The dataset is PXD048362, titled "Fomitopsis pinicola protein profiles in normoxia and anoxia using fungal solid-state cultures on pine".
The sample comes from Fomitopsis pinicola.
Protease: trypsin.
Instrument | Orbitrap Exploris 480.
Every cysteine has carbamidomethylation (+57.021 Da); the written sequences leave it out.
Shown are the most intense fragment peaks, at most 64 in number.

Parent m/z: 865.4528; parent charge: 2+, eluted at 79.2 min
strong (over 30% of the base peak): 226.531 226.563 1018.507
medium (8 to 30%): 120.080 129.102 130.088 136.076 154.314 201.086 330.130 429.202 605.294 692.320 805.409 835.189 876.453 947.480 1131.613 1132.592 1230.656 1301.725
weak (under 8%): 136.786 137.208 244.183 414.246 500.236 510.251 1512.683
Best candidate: AEEVAVLAAALSGSQDAK [0.99]
Modified residues: none | Theoretical neutral mass: 1728.8894 Da | Explained intensity: 51% | Bonds covered: 11 of 17 | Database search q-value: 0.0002 | Protein: 5-methyltetrahydropteroyltriglutamate--homocysteine S-methyltransferase (FOMPIDRAFT_1022298, S8EFF6) | Location: 359-376 | Order not shown by the fragments: A1-E2, G13-K18
Matched peaks: y_1-H2O = 129.10; y_1-NH3 = 130.09; b_2 = 201.09; b_3 = 330.13; b_4 = 429.20; b_5 = 500.24; y_6 = 605.29; y_7 = 692.32; y_8 = 805.41; y_9 = 876.45; y_10 = 947.48; y_11 = 1018.51; y_12 = 1131.61; y_13 = 1230.66; y_14 = 1301.73